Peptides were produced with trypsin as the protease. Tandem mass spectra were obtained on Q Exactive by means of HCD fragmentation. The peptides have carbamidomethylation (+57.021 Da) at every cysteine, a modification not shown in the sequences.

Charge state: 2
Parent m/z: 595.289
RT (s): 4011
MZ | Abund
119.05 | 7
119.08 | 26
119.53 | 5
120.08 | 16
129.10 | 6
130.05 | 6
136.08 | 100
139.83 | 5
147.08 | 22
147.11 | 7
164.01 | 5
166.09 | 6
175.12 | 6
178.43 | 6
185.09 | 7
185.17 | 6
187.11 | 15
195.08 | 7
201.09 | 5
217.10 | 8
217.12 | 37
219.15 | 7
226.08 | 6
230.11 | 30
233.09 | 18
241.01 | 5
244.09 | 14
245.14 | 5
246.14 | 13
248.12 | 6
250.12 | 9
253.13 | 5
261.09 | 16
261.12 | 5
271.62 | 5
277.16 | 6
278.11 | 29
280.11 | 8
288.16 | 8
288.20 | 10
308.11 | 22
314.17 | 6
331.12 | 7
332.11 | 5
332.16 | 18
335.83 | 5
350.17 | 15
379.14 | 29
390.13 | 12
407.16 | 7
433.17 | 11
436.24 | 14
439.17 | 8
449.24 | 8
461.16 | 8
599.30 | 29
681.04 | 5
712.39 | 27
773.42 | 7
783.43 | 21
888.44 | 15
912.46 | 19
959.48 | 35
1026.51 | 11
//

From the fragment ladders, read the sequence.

At charge 2+, a precursor m/z of 595.289 gives a neutral mass of 1188.563 Da.

Reading from the C-terminal end, the y series starts at water plus a proton (19.018):
y1 147.11: +128.09 = K
y(n) 436.24: +289.13 = a gap, left open
y(n) 599.30: +163.06 = Y
y(n) 712.39: +113.09 = L/I
y(n) 783.43: +71.04 = A
y(n) 912.46: +129.03 = E
y(n) 1026.51: +114.05 = N
Remainder from the last y ion to MH+: 163.06 = Y

b-ion series, N-terminus onward, starting at 1.007 (a proton):
b2 278.11: +277.10 = tentatively N + Y, order unknown
b3 407.16: +129.05 = E

Sequence with mass gaps: YNEALY[gap 289.13]K. Mass does not tell L from I, so L stands for either.

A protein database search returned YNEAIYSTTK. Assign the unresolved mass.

- STT: calculated 289.127, observed 289.13
Calculated mass 1188.566 Da; observed 1188.563 Da.

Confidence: 99%
Explained peaks:
| m/z | ion |
|---|---|
| 129.10 | y1-H2O |
| 136.08 | imm. Y |
| 147.11 | y1 |
| 250.12 | a2 |
| 261.09 | b2-NH3 |
| 278.11 | b2 |
| 390.13 | b3-NH3 |
| 407.16 | b3 |
| 436.24 | y4 |
| 461.16 | b4-NH3 |
| 599.30 | y5 |
| 712.39 | y6 |
| 783.43 | y7 |
| 912.46 | y8 |
| 1026.51 | y9 |